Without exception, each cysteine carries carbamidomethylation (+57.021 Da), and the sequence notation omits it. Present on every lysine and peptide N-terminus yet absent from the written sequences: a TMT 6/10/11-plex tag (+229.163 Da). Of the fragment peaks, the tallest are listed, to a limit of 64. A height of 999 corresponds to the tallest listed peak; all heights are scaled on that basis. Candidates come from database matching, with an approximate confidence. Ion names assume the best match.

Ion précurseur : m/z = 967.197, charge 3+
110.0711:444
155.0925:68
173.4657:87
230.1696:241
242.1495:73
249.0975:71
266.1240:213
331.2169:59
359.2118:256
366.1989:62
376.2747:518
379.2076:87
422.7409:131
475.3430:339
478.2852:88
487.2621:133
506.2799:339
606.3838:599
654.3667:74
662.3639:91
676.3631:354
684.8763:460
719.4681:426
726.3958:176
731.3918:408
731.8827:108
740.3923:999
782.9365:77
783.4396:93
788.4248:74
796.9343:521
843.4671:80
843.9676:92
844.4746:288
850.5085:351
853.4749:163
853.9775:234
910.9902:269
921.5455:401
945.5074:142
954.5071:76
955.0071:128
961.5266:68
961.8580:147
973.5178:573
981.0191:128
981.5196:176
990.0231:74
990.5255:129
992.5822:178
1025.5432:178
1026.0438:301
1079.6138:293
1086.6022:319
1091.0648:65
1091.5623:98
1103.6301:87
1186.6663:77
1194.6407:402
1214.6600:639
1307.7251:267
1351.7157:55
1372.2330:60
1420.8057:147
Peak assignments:
| m/z | ion |
|---|---|
| 376.2747 | y1 |
| 475.3430 | y2 |
| 606.3838 | y3 |
| 719.4681 | y4 |
| 850.5085 | y5 |
| 921.5455 | y6 |
| 992.5822 | y7 |
| 1079.6138 | y8 |
| 1194.6407 | y9 |
| 1307.7251 | y10 |
| 654.3667 | y10 2+ |
| 1420.8057 | y11 |
| 843.4671 | y13 2+ |
| 359.2118 | b1 |
| 506.2799 | b2 |
| 731.3918 | b4 |
| 844.4746 | b5 |
| 973.5178 | b6 |
| 1086.6022 | b7 |
| 1214.6600 | b8 |
| 1351.7157 | b9 |
| 676.3631 | b9 2+ |
| 740.3923 | b10 2+ |
| 796.9343 | b11 2+ |
| 853.4749 | b12 2+ |
| 910.9902 | b13 2+ |
| 954.5071 | b14 2+ |
| 990.0231 | b15 2+ |
| 1025.5432 | b16 2+ |
| 1091.0648 | b17 2+ |
| 731.8827 | b10-NH3 2+ |
| 788.4248 | b11-NH3 2+ |
| 945.5074 | b14-H2O 2+ |
| 981.0191 | b15-H2O 2+ |
| 981.5196 | b15-NH3 2+ |
| 331.2169 | a1 |
| 478.2852 | a2 |
| 1186.6663 | a8 |
| 961.5266 | p-NH3 3+ |
| 242.1495 | int. QL |
| 266.1240 | int. QH |
| 379.2076 | int. LQH |
| 110.0711 | imm H |
| 230.1696 | whole tag |
| 843.9676 | y13 2+ iso1 |
| 853.9775 | b12 2+ iso1 |
| 955.0071 | b14 2+ iso1 |
| 961.8580 | p-NH3 3+ iso1 |
| 990.5255 | b15 2+ iso1 |
| 1026.0438 | b16 2+ iso1 |
| 1091.5623 | b17 2+ iso1 |
Top candidate: EFPQLELQHQLIDSAAMIMVK
Confidence: secure, 99%
Competing matches: none
Modified residues: only the fixed ones
Calculated monoisotopic mass: 2898.5753 Da
Matched intensity: 89%
Bond coverage: 19 of 20
From protein: 3-isopropylmalate dehydrogenase (CTHT_0023800, G0S522)
Position in protein: 1001-1021
Observed mass: 2898.569 Da
Order not fixed by the main ion series: P3-Q4

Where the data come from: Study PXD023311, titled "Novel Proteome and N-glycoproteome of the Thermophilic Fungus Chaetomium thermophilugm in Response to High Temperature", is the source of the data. Source organism: Thermochaetoides thermophila. Digested with trypsin. Fragmentation was carried out by HCD, with Q Exactive Plus as the instrument.